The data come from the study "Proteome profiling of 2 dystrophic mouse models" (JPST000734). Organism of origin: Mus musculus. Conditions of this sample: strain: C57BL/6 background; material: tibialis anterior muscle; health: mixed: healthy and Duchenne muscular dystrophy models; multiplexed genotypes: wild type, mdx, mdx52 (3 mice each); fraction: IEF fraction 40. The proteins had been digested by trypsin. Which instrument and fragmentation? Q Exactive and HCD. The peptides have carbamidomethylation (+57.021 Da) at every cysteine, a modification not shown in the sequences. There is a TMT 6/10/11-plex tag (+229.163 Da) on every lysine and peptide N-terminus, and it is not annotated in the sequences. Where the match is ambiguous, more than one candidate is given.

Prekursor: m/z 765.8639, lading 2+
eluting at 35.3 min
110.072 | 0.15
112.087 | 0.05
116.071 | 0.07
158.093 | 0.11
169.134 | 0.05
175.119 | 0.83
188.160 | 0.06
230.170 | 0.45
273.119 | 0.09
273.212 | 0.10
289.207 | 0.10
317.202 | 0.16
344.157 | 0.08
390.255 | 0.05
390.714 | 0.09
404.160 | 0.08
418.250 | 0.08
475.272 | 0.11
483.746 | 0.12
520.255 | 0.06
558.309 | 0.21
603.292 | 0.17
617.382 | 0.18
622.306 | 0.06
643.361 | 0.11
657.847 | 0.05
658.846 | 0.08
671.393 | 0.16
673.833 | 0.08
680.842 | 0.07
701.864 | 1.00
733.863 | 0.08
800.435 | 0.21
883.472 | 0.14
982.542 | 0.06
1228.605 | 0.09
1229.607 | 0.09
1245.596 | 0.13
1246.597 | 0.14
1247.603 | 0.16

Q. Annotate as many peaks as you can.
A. 175.119 (y1 +R), 520.255 (y4 +VMD), 317.202 (b1 +S), 418.250 (b2 +T), 475.272 (b3 +G), 622.306 (b4 +M[Oxidation]), 158.093 (y1-NH3), 273.119 (y2-NH3), 404.160 (y3-NH3), 603.292 (y5-CH4SO), 558.309 (b4-CH4SO), 671.393 (b5-CH4SO), 800.435 (b6-CH4SO), 289.207 (a1), 390.255 (a2), 733.863 (p-CH4SO^2), 112.087 (imm(R-NH3)), 230.170 (intact tag)

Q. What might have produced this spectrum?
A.
- STGM[Oxidation]IEM[Oxidation]VMDR (98%)

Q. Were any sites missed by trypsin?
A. Count: 0.

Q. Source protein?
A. Myomesin 2 (Myom2, Q14BI5), residues 1069 to 1079.

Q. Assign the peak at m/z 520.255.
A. Ion y4 is the peak at m/z 520.255: the last 4 residues (VMDR), charge 1+.